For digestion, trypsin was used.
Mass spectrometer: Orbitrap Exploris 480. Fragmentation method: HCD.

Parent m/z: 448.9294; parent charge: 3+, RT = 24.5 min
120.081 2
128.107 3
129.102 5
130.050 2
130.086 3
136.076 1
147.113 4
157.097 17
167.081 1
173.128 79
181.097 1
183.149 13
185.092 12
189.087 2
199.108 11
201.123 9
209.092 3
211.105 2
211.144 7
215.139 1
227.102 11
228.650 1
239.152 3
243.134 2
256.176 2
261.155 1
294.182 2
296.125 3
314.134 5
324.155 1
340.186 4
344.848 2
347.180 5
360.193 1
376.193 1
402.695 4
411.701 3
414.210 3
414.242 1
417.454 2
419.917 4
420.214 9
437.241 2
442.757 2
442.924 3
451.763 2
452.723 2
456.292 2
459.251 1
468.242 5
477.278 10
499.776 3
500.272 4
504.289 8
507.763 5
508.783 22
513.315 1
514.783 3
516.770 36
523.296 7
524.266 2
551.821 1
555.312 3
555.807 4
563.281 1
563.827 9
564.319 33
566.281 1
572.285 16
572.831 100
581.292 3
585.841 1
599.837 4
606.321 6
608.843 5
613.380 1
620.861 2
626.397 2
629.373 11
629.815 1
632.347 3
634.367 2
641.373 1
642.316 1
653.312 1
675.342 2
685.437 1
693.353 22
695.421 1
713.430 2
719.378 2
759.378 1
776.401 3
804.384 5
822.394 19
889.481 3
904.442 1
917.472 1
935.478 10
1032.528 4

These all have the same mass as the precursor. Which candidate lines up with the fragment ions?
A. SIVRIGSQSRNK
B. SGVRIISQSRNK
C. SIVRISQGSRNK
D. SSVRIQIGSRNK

A
b and y ions with a match: 17 for A, 11 for B, 12 for C and 5 for D.

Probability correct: 0.99
Ion assignments: y1-H2O = 129.102; y1-NH3 = 130.086; y1 = 147.113; a2 = 173.128; b2 = 201.123; b4²⁺ = 228.650; int VR = 256.176; y2 = 261.155; y6²⁺ = 360.193; int RIGS = 414.242; y11³⁺ = 419.917; parent-H2O³⁺ = 442.924; b4 = 456.292; y4 = 504.289; y9-NH3²⁺ = 514.783; y9²⁺ = 523.296; y10-H2O²⁺ = 563.827; y10-NH3²⁺ = 564.319; y10²⁺ = 572.831; b11²⁺ = 599.837; y11-NH3²⁺ = 620.861; b6 = 626.397; y11²⁺ = 629.373; y5 = 632.347; a7 = 685.437; b7-H2O = 695.421; b7 = 713.430; y6 = 719.378; y7-NH3 = 759.378; y7 = 776.401; y8 = 889.481